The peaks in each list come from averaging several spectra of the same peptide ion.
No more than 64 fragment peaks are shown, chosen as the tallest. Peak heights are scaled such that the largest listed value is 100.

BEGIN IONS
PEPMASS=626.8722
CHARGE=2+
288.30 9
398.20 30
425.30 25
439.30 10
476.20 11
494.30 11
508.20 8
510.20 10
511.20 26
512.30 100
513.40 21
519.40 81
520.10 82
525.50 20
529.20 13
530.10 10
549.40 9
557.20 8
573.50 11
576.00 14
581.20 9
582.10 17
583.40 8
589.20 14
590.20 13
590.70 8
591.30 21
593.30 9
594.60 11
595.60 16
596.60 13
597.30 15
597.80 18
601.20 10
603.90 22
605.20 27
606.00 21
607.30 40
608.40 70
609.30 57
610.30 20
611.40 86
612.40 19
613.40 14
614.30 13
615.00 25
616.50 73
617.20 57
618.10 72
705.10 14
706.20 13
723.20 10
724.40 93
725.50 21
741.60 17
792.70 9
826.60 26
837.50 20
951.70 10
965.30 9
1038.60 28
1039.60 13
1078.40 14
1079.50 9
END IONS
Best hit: TLSNLLVSHIR (prob. 0.99)
Chemical formula: C55H97N17O16
Explained intensity: 42%
Bond coverage: 8 of 10
Species: Schizosaccharomyces pombe
Residues whose order the peaks leave open: T1-L2, I10-R11
Annotated peaks: 288.30 y2; 425.30 y3; 512.30 y4; 611.40 y5; 724.40 y6; 837.50 y7; 951.70 y8; 1038.60 y9; 520.10 y9 2+; 529.20 b5; 741.60 b7; 494.30 y4-H2O; 398.20 b4-H2O; 618.10 parent-H2O 2+; 513.40 y4 isotope; 612.40 y5 isotope; 725.50 y6 isotope; 1039.60 y9 isotope

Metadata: The sample derives from Schizosaccharomyces pombe. Fragmentation: CID. Fragment masses are of low resolution, good to about 0.5 m/z.